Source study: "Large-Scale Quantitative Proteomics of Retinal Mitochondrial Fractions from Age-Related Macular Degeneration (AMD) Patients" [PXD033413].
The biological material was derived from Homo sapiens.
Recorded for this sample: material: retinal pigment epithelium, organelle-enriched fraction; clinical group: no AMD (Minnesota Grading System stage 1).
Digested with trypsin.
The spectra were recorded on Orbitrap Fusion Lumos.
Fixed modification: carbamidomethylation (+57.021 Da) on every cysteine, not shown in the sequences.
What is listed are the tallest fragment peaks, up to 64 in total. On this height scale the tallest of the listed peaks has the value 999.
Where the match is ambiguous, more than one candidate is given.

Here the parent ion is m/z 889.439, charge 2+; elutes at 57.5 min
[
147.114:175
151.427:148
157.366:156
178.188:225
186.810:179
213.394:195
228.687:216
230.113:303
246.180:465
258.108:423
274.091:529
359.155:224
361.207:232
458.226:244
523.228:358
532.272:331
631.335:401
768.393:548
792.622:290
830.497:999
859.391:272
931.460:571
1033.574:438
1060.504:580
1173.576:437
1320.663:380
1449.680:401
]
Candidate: VTQEFLEYHVNGDVK [very strong, 99%]
Modified residues: none
Theoretical neutral mass: 1776.8683 Da
Backbone bonds with an ion: 11 of 14
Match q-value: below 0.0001
From protein: Epididymis-specific alpha-mannosidase (MAN2B2, Q9Y2E5)
Location: 613-627
Species: Homo sapiens
Observed mass: 1776.863 Da
Fragment annotation: 147.114 = y(1); 230.113 = int TQ; 246.180 = y(2); 258.108 = int QE; 359.155 = int TQE; 361.207 = y(3); 458.226 = b(4); 532.272 = y(5); 631.335 = y(6); 768.393 = y(7); 931.460 = y(8); 1060.504 = y(9); 1173.576 = y(10); 1320.663 = y(11); 1449.680 = y(12)